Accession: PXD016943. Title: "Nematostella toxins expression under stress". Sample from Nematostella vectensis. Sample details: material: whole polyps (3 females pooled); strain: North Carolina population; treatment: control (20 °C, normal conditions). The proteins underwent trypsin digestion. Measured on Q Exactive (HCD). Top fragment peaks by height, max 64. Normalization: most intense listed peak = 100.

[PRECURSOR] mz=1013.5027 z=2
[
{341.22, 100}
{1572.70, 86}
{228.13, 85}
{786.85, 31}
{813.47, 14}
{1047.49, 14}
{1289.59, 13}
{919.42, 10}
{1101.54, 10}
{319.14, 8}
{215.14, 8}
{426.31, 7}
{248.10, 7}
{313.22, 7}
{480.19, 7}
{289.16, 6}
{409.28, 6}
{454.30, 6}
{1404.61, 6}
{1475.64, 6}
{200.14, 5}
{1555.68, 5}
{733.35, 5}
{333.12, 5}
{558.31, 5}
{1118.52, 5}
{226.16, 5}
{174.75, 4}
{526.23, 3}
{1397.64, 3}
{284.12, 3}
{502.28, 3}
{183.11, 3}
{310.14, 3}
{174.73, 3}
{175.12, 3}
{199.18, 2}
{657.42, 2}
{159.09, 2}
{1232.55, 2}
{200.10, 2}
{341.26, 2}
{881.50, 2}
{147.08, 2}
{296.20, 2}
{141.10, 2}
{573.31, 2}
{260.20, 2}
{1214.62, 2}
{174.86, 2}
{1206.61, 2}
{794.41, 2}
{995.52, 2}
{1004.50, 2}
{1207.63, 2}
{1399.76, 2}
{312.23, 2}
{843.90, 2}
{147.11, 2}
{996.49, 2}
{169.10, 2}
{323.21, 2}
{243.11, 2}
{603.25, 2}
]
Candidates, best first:
1) LNLLPADGNAGAWC(cam)ANVNR: 99%
Elemental formula: C86H136N28O27S | Error: +2.9 ppm | Intensity explained: 76% | Backbone bonds with an ion: 15 of 18 | From protein: Macrophage mannose receptor 1-like (NEMVEDRAFT_v1g196785, A7RGD7) | Residues: 481-499 | Protein's organism: Nematostella vectensis | Precursor neutral mass: 2024.991 Da | Residues whose order the peaks leave open: L1-N2, G11-A12, N16-V17
Explained peaks:
- 141.10: internal PA-CO
- 159.09: immonium W
- 169.10: internal PA
- 175.12: y1
- 200.10: internal AGA
- 200.14: a2
- 228.13: b2
- 243.11: internal GNA
- 284.12: internal PAD
- 289.16: y2
- 313.22: a3
- 323.21: b3-H2O
- 341.22: b3
- 426.31: a4
- 454.30: b4
- 502.28: y4
- 526.23: internal PADGNA
- 573.31: y5
- 733.35: y6
- 786.85: y15 2+
- 919.42: y7
- 1004.50: prec-H2O 2+
- 1047.49: y9
- 1118.52: y10
- 1232.55: y11
- 1289.59: y12
- 1404.61: y13
- 1475.64: y14
- 1555.68: y15-NH3
- 1572.70: y15